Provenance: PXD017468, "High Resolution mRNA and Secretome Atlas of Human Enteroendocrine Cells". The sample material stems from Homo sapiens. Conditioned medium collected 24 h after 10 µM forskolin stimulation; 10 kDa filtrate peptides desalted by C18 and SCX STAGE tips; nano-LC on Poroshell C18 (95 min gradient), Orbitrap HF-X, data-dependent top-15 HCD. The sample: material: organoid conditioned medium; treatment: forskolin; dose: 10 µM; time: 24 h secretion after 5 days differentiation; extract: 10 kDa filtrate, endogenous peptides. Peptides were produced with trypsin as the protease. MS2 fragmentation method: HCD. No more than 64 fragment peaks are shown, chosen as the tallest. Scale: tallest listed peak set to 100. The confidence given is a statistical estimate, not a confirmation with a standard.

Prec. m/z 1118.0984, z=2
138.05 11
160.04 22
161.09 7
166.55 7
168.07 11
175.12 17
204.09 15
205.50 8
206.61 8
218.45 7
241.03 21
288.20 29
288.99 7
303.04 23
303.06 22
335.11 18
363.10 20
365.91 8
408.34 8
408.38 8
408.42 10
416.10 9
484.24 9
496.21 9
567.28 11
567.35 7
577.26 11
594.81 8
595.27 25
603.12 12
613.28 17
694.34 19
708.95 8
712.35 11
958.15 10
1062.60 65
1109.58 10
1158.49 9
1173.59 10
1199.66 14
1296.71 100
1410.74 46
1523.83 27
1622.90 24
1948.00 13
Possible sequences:
- EEGPTVVLNPHPSLGYKEIR [0.90]
Molecular formula: C100H159N27O31
Matched intensity: 57%
Bonds covered: 8 of 19
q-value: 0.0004
Taxon: Homo sapiens
Observed mass: 2234.182 Da
Order not shown by the fragments: E1-V6, P12-E18
Peaks accounted for: 175.12 is y1 | 288.20 is y2 | 496.21 is b5-H2O | 595.27 is b6-H2O | 613.28 is b6 | 694.34 is b7-H2O | 712.35 is b7 | 1062.60 is y9 | 1109.58 is parent-NH3++ | 1173.59 is b11 | 1199.66 is y10 | 1296.71 is y11 | 1410.74 is y12 | 1523.83 is y13 | 1622.90 is y14 | 1948.00 is b18